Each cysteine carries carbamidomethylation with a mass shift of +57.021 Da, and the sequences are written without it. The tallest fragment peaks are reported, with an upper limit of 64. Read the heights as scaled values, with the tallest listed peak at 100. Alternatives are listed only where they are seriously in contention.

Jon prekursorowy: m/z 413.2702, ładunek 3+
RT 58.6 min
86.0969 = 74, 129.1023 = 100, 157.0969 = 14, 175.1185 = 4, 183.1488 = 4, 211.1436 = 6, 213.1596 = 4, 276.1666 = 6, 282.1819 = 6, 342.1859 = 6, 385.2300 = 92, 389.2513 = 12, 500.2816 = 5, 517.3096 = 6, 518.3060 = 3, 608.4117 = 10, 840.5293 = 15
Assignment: GVLKPLIQLTR, leaning, 65% / GVLKPLLQLTR, doubtful, 30%
The I/L forms fit the peaks equally well.
Fragment ions under the best match: 129.1023 -> a(2)+, 86.0969 -> imm. L/I, 840.5293 -> y(7)+, 157.0969 -> b(2)+, 389.2513 -> y(3)+, 608.4117 -> b(6)+, 517.3096 -> y(4)+, 276.1666 -> y(2)+, 211.1436 -> int(PL), 500.2816 -> y(4)-NH3+, 175.1185 -> y(1)+, 213.1596 -> int(VL), 183.1488 -> int(PL-CO)

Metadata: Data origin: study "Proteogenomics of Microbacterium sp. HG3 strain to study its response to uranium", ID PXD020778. In terms of species, the sample is from Microbacterium sp. Conditions of this sample: strain: HG3. The protease used was trypsin. MS used: Q Exactive HF.